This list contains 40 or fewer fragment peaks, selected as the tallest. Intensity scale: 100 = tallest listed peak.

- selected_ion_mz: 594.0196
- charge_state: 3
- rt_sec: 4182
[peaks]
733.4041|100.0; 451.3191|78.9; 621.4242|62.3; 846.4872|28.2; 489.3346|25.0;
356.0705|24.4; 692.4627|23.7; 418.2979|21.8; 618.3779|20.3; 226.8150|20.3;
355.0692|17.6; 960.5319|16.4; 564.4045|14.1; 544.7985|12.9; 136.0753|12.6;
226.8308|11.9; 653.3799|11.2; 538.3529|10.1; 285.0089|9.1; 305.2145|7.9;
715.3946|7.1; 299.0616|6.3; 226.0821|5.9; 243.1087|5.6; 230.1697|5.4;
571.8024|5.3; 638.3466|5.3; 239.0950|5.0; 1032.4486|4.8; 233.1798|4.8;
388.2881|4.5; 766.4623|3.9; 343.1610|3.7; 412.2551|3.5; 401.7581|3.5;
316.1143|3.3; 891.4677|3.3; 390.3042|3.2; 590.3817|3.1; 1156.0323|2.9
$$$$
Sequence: (tmtpro)-LAEDLNQAGLK(tmtpro), probability 99%
Mods: a TMTpro tag on the N-terminus and a TMTpro tag on K11; Chemical formula: C66[13C]14H136N16[15N]4O24; Precursor error: -1.0 ppm; Protein match: Gliding motility protein (B9G79_07330, A0A1Z3N7G1); Position in protein: 204-214; Observed mass: 1779.037 Da; Stretches of unproven order: none
Ion assignments: 733.40 -> b4 | 451.32 -> y1 | 621.42 -> y3 | 846.49 -> b5 | 489.33 -> b2 | 692.46 -> y4 | 418.30 -> b1 | 618.38 -> b3 | 960.53 -> b6 | 564.40 -> y2 | 305.21 -> intact tag | 715.39 -> b4-H2O | 243.11 -> int(NQ) | 343.16 -> int(DLN) | 316.11 -> int(AED) | 390.30 -> a1 | 590.38 -> a3

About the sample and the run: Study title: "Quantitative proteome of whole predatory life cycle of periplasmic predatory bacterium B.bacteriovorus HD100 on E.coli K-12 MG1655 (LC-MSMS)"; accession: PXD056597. The sample was prepared from Bdellovibrio bacteriovorus HD100. Sample details: strain: HD100 and K-12 MG1655; material: cell pellet; genotype: wild type; medium: Ca/HEPES buffer. The peptides come from proteins digested with trypsin. What were the spectra measured on? Orbitrap Fusion Lumos.